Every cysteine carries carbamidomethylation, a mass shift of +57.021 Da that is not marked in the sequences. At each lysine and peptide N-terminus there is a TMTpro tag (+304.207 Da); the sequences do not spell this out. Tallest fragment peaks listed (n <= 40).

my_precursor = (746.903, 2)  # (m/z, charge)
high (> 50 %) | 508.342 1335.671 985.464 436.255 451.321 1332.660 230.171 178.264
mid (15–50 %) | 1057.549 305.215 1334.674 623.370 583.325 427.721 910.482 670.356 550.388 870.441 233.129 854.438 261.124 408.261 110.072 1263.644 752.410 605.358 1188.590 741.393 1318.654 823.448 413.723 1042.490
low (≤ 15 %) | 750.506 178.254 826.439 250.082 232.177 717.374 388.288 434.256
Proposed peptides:
1. MFSAEN[+0.9840]GK (0.99)
Modified residues: deamidation on N6 | Chemical formula: C53[13C]14H107N11[15N]4O20S | Intensity explained: 52% | Bond coverage: 7 of 7 | Protein: Transaldolase (Taldo1, Q93092) | Taxon: Mus musculus | Order not fixed by the main ion series: none
Assignments: 305.22 is cleaved tag, 408.26 is a1, 436.26 is b1, 451.32 is y1, 508.34 is y2, 583.33 is b2, 605.36 is y3-H2O, 623.37 is y3, 670.36 is b3, 741.39 is b4, 752.41 is y4, 823.45 is y5, 870.44 is b5, 910.48 is y6, 985.46 is b6, 1042.49 is b7, 1057.55 is y7

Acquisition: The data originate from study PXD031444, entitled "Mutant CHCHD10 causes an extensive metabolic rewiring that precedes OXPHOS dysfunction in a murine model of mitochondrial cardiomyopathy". Origin (species): Mus musculus. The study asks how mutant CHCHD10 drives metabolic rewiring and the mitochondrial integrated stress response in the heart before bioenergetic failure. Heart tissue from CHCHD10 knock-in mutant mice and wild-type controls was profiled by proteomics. Experimental condition: material: heart. Digestion: trypsin. Mass spectrometer: Orbitrap Fusion Lumos. Fragmentation method: HCD.